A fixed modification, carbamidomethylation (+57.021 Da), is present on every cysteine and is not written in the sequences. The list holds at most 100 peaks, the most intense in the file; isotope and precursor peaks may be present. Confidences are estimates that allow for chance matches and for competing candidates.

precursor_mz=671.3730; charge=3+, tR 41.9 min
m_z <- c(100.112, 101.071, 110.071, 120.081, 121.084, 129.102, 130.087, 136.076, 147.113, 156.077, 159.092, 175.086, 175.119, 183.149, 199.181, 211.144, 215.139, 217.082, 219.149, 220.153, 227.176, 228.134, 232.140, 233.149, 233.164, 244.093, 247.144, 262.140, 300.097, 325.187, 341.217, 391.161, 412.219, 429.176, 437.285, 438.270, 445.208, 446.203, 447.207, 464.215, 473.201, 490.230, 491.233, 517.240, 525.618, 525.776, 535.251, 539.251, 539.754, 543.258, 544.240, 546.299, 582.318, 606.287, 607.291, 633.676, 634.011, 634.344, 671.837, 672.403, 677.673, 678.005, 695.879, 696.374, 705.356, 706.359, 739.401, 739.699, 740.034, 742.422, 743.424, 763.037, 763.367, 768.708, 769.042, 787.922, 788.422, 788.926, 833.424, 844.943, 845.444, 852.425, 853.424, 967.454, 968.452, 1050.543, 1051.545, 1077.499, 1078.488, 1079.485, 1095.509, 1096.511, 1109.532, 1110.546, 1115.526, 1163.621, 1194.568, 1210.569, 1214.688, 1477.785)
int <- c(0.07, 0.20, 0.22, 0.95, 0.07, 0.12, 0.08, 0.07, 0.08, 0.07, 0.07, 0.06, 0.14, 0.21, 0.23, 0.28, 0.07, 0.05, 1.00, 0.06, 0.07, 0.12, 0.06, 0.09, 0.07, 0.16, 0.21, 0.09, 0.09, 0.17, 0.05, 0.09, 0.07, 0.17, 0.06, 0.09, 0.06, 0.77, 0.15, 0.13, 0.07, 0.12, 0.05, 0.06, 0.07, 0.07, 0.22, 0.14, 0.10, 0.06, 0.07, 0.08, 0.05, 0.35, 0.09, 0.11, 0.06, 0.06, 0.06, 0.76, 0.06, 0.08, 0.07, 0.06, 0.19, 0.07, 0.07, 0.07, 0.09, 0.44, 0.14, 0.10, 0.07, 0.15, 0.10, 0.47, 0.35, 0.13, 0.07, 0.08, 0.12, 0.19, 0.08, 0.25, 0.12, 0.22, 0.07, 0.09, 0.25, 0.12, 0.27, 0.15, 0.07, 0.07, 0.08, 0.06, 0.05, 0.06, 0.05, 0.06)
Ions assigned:
- immonium H, 110.071
- y1, 175.119
- a2, 183.149
- b2, 211.144
- int GGL, 228.134
- int PIN, 325.187
- int GGLI, 341.217
- int INPS, 412.219
- b4, 438.270
- y12^2, 525.776
- y6, 546.299
- y13^2, 582.318
- y21^3, 633.676
- y21^3 M+1, 634.011
- y21^3 M+2, 634.344
- y16^2, 695.879
- y17^2, 739.401
- y8, 742.422
- y8 M+1, 743.424
- y18^2, 787.922
- y18^2 M+1, 788.422
- y18^2 M+2, 788.926
- y19^2, 844.943
- y19^2 M+1, 845.444
- y12, 1050.543
- y12 M+1, 1051.545
- y13, 1163.621
- y17, 1477.785
Match: LPINPSGGLIGGGHPVGASGVR
How sure: 99%
Competing matches: none in contention
Modifications: none
Matched intensity: 28%
Backbone bonds with an ion: 11 of 21
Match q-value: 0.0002
Protein: Possible lipid carrier protein or keto acyl-CoA thiolase (Rv0914c, I6XWJ8)

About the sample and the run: The study's record names Homo sapiens and Mycobacterium tuberculosis H37Rv. Sample conditions: material: exhaled breath condensate; extract: total protein, trypsin digest. Proteolysis was carried out with trypsin. Source instrument: Q Exactive HF-X.